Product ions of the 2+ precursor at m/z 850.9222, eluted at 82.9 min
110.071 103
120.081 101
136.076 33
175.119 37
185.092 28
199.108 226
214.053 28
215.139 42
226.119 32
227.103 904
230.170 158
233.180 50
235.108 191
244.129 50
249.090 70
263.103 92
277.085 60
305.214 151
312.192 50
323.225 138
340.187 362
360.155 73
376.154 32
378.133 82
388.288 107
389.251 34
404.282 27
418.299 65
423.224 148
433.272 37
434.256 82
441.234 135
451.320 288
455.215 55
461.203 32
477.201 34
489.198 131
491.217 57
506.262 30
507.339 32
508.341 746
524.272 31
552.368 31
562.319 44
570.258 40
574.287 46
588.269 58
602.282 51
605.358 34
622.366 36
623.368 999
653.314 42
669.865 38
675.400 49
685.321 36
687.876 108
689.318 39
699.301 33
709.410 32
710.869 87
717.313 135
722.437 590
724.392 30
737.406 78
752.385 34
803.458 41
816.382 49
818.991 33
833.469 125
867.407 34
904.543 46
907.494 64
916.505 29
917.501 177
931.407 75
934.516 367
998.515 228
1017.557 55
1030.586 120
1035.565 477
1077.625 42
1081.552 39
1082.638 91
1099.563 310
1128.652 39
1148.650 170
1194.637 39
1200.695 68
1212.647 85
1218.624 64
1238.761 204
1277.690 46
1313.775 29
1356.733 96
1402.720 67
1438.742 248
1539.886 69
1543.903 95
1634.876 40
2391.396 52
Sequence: DFPELTM(+15.99)EVDGK(+304.21) (99%)
Mods: oxidation on M7 and a TMTpro tag on K12 | Chemical formula: C68[13C]7H118N14[15N]2O26S | Calculated mass: 1699.8299 Da | Intensity explained: 57% | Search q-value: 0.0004 | Taxon: Rattus norvegicus
Fragment ions: Imm-F (120.081) | a2 (235.108) | b2 (263.103) | tag ion (305.214) | int PEL (340.187) | b3 (360.155) | int M(+15.99)EV (376.154) | int TM(+15.99)E (378.133) | int PELT (441.234) | y1 (451.320) | a4 (461.203) | int TM(+15.99)EV (477.201) | b4 (489.198) | int ELTM(+15.99) (491.217) | y2 (508.341) | a5 (574.287) | int PELTM(+15.99) (588.269) | b5 (602.282) | y3-H2O (605.358) | y3 (623.368) | b6-H2O (685.321) | y10-H2O++ (710.869) | int PELTM(+15.99)E (717.313) | y4 (722.437) | y5-H2O (833.469) | y6-CH4SO (934.516) | y6 (998.515) | y7-CH4SO (1035.565) | y7-H2O (1081.552) | y7 (1099.563) | y8-CH4SO (1148.650) | y8-H2O (1194.637) | y8 (1212.647) | y9-CH4SO (1277.690) | y10 (1438.742)

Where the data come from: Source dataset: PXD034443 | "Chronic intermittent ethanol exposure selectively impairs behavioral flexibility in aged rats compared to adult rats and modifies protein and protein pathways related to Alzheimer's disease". This one is from Rattus norvegicus. Conditions of this sample: material: hippocampus; time: young adult (8 weeks old at start); tmt mix: ethanol gavage and water gavage rats; fraction: 8. The protease here was trypsin. The peptides were measured on Q Exactive HF.